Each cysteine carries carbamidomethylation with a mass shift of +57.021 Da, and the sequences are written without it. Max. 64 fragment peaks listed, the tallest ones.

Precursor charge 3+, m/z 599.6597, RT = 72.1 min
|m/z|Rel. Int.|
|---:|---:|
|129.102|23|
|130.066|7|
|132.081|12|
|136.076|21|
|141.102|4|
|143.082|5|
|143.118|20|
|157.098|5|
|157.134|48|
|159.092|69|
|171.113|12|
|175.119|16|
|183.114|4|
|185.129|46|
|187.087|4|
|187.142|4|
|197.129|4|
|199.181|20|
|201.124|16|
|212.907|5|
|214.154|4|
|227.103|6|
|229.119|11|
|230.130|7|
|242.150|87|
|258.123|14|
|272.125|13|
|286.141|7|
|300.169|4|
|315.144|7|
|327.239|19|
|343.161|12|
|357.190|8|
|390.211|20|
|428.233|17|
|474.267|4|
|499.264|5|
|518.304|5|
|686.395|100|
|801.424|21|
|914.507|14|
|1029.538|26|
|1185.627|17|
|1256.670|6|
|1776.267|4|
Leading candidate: IAGLWAGVDIDPAKGTGR
Confidence: 99%
Modifications: none; Chemical formula: C80H129N23O24; Calculated mass: 1795.9581 Da; Precursor error: -0.5 ppm; Matched intensity: 83%; Bonds covered: 11 of 17; Protein match: ornithine aminotransferase (rocD, A0AAJ5VAC7); Measured neutral mass: 1795.957 Da; Order taken from the database: I1-A2, L4-W5, G7-V8, P12-A13, G15-G17
Peak labels: 686.40 = y(7) | 242.15 = b(3) | 159.09 = Imm-W | 157.13 = a(2) | 185.13 = b(2) | 1029.54 = y(10) | 129.10 = GV-CO internal | 801.42 = y(8) | 390.21 = y(4) | 143.12 = GL-CO internal | 1185.63 = y(12) | 428.23 = AGLW internal | 175.12 = y(1) | 201.12 = DI-CO internal | 258.12 = WA internal | 914.51 = y(9) | 272.13 = GVD internal | 343.16 = AGVD internal | 171.11 = GL internal | 229.12 = DI internal | 357.19 = GLW internal | 315.14 = WAG internal | 230.13 = WA-CO internal | 1256.67 = y(13) | 518.30 = y(5) | 157.10 = GV internal | 214.15 = a(3) | 300.17 = LW internal

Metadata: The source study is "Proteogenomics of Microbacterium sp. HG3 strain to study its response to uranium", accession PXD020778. The analysed material came from Microbacterium sp. Recorded for this sample: strain: HG3. The peptides come from proteins digested with trypsin. The instrument in this experiment was Q Exactive HF.